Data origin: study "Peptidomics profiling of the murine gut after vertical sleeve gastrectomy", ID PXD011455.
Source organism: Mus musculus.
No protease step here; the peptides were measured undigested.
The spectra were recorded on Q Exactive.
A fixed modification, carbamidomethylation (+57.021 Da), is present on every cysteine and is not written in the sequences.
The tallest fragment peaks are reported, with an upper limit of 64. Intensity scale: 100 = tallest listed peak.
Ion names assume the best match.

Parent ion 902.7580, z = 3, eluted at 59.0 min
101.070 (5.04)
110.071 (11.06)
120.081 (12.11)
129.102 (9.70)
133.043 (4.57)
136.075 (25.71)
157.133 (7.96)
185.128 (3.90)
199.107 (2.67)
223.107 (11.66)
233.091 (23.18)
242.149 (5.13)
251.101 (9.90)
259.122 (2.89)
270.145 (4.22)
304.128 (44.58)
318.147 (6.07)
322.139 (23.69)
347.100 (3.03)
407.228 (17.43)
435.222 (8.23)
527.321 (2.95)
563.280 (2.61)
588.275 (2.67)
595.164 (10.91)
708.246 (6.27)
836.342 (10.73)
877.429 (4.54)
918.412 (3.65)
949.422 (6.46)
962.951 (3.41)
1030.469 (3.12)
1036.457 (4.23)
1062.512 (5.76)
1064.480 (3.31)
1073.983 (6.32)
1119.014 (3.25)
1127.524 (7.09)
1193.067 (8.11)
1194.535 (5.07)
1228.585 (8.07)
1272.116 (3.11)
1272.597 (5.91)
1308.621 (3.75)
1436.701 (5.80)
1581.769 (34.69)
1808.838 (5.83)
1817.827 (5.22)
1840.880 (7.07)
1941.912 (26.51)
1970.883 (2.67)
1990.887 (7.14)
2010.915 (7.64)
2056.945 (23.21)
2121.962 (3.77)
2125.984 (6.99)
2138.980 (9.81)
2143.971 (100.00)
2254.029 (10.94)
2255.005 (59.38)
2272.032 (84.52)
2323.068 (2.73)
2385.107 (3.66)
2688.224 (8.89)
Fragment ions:
595.164 y5
708.246 y6 +I
836.342 y7 +K
949.422 y8 +L
1062.512 y9 +L
877.429 y15++
1840.880 y16 +S
1941.912 y17 +T
2056.945 y18 +D
2143.971 y19 +S
2272.032 y20 +Q
2385.107 y21 +I
1193.067 y21++
1228.585 y22++ +A
251.101 b2 +YS
322.139 b3 +A
435.222 b4 +I
563.280 b5 +Q
962.951 y17-NH3++
2125.984 y19-H2O
2254.029 y20-H2O
2255.005 y20-NH3
1127.524 y20-H2O++
233.091 b2-H2O
304.128 b3-H2O
223.107 a2
407.228 a4
157.133 internal AI-CO
185.128 internal AI
242.149 internal IQ
347.100 internal CGE
101.070 imm. Q
133.043 imm. C(cam)
136.075 imm. Y
Ranked matches:
* YSAIQSDTSGDYRTVLLKICGEDD (0.99)
Molecular formula: C114H180N30O44S; Theoretical neutral mass: 2705.2490 Da; Mass error: +1.2 ppm; Taxon: Mus musculus